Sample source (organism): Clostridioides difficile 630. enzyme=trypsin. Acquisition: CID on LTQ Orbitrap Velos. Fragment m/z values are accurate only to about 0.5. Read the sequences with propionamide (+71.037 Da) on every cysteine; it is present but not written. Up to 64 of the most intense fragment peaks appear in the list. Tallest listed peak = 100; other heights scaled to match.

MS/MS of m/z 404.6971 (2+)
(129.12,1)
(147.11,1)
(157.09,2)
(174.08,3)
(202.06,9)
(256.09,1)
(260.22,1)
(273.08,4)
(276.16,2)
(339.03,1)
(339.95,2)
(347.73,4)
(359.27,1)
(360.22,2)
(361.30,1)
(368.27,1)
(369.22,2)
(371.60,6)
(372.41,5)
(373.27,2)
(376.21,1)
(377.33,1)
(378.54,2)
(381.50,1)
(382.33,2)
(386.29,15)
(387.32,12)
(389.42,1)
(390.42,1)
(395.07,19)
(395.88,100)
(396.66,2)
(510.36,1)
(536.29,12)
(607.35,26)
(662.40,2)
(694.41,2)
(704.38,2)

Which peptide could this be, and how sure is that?
NSAEM[Oxidation]IK [very high, 99%]

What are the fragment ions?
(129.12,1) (n/a)
(147.11,1) (n/a)
(157.09,2) (n/a)
(174.08,3) (a2+)
(202.06,9) (b2+)
(256.09,1) (n/a)
(260.22,1) (n/a)
(273.08,4) (b3+)
(276.16,2) (n/a)
(339.03,1) (n/a)
(339.95,2) (n/a)
(347.73,4) (y6++)
(359.27,1) (n/a)
(360.22,2) (n/a)
(361.30,1) (n/a)
(368.27,1) (n/a)
(369.22,2) (n/a)
(371.60,6) (n/a)
(372.41,5) (n/a)
(373.27,2) (n/a)
(376.21,1) (n/a)
(377.33,1) (n/a)
(378.54,2) (n/a)
(381.50,1) (n/a)
(382.33,2) (n/a)
(386.29,15) (n/a)
(387.32,12) (n/a)
(389.42,1) (n/a)
(390.42,1) (n/a)
(395.07,19) (n/a)
(395.88,100) (precursor-H2O++)
(396.66,2) (n/a)
(510.36,1) (n/a)
(536.29,12) (y4+)
(607.35,26) (y5+)
(662.40,2) (n/a)
(694.41,2) (y6+)
(704.38,2) (n/a)